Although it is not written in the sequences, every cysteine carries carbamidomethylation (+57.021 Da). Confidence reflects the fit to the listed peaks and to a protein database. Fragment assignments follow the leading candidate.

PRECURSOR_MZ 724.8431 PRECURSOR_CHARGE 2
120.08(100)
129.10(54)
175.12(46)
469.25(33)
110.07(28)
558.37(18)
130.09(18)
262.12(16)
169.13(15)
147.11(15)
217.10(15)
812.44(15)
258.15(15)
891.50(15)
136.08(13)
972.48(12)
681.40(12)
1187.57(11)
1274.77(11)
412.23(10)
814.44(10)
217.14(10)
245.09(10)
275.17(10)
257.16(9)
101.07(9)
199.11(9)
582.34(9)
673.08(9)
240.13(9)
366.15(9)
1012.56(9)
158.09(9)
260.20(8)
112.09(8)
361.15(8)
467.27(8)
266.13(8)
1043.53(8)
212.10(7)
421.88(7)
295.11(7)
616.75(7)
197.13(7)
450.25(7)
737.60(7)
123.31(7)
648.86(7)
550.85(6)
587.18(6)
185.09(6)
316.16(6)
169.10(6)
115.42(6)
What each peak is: 147.11 (y(1)), 275.17 (y(2)), 412.23 (y(3)), 469.25 (y(4)), 582.34 (y(5)), 681.40 (y(6)), 812.44 (y(7)), 972.48 (y(8)), 1187.57 (y(11)), 262.12 (b(2)), 129.10 (y(1)-H2O), 130.09 (y(1)-NH3), 257.16 (y(2)-H2O), 258.15 (y(2)-NH3), 245.09 (b(2)-NH3), 266.13 (int(HQ)), 101.07 (imm(Q)), 110.07 (imm(H)), 120.08 (imm(F))
Interpretation: FNGSACMVIGHQK
Certainty: very high, 99%
Not ruled out: n/a
PTMs: only the fixed ones
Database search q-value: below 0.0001
Species: Bordetella bronchiseptica
Neutral mass: 1447.672 Da
Order not shown by the fragments: F1-N2, G3-A5

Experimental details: Organism: Bordetella bronchiseptica. Proteins were digested with trypsin. Instrument = Q Exactive.